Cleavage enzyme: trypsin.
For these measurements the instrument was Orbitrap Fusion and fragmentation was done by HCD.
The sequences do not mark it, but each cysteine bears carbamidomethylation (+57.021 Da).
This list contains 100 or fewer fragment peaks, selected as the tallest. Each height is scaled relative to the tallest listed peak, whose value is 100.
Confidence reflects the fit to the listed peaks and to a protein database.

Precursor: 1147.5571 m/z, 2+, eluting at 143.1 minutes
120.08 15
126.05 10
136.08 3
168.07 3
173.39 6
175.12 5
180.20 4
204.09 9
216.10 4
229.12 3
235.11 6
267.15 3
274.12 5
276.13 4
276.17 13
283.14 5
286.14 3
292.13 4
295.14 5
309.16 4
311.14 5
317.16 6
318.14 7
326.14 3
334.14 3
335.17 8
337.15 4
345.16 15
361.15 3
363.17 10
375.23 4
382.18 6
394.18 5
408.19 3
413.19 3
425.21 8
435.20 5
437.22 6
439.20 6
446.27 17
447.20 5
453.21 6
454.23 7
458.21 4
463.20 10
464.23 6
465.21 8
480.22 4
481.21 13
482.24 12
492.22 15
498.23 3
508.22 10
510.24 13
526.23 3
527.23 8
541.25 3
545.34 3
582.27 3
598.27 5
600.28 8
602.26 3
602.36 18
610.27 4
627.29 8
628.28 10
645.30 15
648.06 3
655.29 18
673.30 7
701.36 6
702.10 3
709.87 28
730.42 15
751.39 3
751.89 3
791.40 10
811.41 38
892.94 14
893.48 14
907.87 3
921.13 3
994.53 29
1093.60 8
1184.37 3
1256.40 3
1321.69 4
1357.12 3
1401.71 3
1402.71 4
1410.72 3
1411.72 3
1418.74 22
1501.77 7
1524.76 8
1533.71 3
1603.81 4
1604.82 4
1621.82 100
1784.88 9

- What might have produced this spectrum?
  AGSFFYPGGN[+203.0794]VTYQGVAVTR
Reliability: 90%
Close rivals: n/a

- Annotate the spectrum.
  imm(F) at 120.08; imm(Y) at 136.08; y1 at 175.12; b3 at 216.10; int(SF) at 235.11; int(FF-CO) at 267.15; y2 at 276.17; int(FY-CO) at 283.14; int(YQ) at 292.13; int(FF) at 295.14; int(FY) at 311.14; int(YPG) at 318.14; a4 at 335.17; b4-H2O at 345.16; b4 at 363.17; y3 at 375.23; int(SFF) at 382.18; int(FYP) at 408.19; int(GSFF) at 439.20; y4 at 446.27; int(FFY) at 458.21; int(FYPG) at 465.21; a5 at 482.24; b5-H2O at 492.22; b5 at 510.24; y5 at 545.34; y6 at 602.36; a6 at 645.30; b6-H2O at 655.29; b6 at 673.30; y7 at 730.42; y14++ at 811.41; y15++ at 892.94; y8 at 893.48; y9 at 994.53; y10 at 1093.60; y11 at 1410.72; y11 13C at 1411.72; y13 at 1524.76; y14-H2O at 1603.81; y14-H2O 13C at 1604.82; y14 at 1621.82; y15 at 1784.88

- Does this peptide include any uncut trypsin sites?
  No site was missed.

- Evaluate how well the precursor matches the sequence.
  m/z (calc) = 1147.5580; error = -0.8 ppm.